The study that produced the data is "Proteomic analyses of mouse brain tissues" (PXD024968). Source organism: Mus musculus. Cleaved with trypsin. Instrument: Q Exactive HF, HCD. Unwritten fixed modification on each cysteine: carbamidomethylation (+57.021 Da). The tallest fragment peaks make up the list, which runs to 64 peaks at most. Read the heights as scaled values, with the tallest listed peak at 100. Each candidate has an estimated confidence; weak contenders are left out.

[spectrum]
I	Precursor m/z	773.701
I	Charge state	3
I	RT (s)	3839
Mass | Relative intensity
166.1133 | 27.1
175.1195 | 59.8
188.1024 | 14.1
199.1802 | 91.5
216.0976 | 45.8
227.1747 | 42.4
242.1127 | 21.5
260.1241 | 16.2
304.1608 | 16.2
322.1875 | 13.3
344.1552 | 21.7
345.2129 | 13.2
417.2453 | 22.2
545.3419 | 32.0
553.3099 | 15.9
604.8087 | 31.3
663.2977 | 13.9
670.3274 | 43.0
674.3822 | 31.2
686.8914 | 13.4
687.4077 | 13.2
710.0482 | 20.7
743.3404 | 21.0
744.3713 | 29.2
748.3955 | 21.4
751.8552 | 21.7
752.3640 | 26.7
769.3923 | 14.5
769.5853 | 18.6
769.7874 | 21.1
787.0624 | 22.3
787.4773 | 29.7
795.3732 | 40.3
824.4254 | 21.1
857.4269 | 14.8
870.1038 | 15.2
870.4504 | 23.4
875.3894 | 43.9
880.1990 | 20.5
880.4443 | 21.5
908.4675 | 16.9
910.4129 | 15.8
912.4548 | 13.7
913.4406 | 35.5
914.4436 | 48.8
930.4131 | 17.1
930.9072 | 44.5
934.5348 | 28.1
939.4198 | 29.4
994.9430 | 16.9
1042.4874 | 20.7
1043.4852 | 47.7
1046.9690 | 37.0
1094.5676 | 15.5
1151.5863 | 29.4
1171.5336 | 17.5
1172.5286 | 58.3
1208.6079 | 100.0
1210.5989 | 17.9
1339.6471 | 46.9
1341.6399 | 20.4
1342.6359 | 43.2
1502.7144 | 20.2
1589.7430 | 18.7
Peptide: LLSQQCSYMGGCFLEKIER
Confidence in the match: firm
Modified residues: only the fixed ones
Calculated mass: 2318.0857 Da
Backbone bonds with an ion: 15 of 18
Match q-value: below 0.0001
Organism: Mus musculus
Order not shown by the fragments: S3-Q4, F13-L14
Fragment assignments: 1208.6079 y10 | 199.1802 a2 | 175.1195 y1 | 1339.6471 y11 | 216.0976 int SQ | 930.9072 y15-NH3++ | 875.3894 y14++ | 670.3274 y11++ | 227.1747 b2 | 795.3732 y13++ | 1046.9690 y17++ | 545.3419 y4 | 604.8087 y10++ | 674.3822 y5 | 1151.5863 y9 | 939.4198 y15++ | 934.5348 y7 | 417.2453 y3 | 751.8552 y12++ | 344.1552 int SQQ | 743.3404 y12-NH3++ | 1502.7144 y12 | 1589.7430 y13 | 930.4131 y15-H2O++ | 994.9430 y16-NH3++ | 304.1608 y2 | 1094.5676 y8 | 188.1024 int SQ-CO